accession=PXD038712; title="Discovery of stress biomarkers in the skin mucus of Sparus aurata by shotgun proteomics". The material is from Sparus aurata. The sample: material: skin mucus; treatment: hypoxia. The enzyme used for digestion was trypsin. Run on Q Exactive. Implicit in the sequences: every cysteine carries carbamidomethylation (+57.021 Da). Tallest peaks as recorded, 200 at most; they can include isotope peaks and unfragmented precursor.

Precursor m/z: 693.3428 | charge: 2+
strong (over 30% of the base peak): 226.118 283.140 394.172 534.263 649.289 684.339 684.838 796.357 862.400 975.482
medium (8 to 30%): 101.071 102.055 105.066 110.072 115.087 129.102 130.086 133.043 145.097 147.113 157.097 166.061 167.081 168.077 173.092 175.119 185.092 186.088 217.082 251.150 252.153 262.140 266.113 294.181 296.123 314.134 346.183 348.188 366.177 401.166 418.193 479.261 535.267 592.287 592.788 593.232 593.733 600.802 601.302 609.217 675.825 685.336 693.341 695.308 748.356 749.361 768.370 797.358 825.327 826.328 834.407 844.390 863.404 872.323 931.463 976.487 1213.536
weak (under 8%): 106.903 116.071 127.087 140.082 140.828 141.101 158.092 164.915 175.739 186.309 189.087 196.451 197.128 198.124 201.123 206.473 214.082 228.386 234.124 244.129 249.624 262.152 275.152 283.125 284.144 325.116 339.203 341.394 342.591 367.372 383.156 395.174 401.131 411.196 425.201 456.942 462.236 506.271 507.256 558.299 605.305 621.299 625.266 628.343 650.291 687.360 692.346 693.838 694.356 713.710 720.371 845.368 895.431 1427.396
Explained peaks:
175.119 → y1 +R
262.152 → y2 +S
534.263 → y5 +GSQ
649.289 → y6 +D
748.356 → y7 +V
862.400 → y8 +N
975.482 → y9 +I
600.802 → y11++ +PQ
186.088 → b2 +QG
283.140 → b3 +P
411.196 → b4 +Q
844.390 → y8-H2O
845.368 → y8-NH3
592.287 → y11-NH3++
168.077 → b2-H2O
266.113 → b3-NH3
394.172 → b4-NH3
506.271 → b5-H2O
507.256 → b5-NH3
621.299 → b6-NH3
720.371 → b7-NH3
834.407 → b8-H2O
101.071 → a1
158.092 → a2
684.339 → precursor-H2O++
693.341 → precursor++
198.124 → PQ-CO internal
226.118 → PQ internal
339.203 → PQI internal
284.144 → b3 iso1
395.174 → b4-NH3 iso1
535.267 → y5 iso1
592.788 → y11-NH3++ iso1
601.302 → y11++ iso1
650.291 → y6 iso1
684.838 → precursor-H2O++ iso1
685.336 → precursor-H2O++ iso2
693.838 → precursor++ iso1
749.361 → y7 iso1
863.404 → y8 iso1
976.487 → y9 iso1
Top hit: QGPQINVDGSQSR
Confidence: 0.99
Mods: none | Calculated mass: 1384.6695 Da | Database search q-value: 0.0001 | Stretches of unproven order: Q1-G2, G9-Q11
Likely also present: TASGSSVTSFDGNR (2+), giving b2 173.092, y3 346.183, y6 695.308, y7 796.357, y8 895.431, y12 1213.536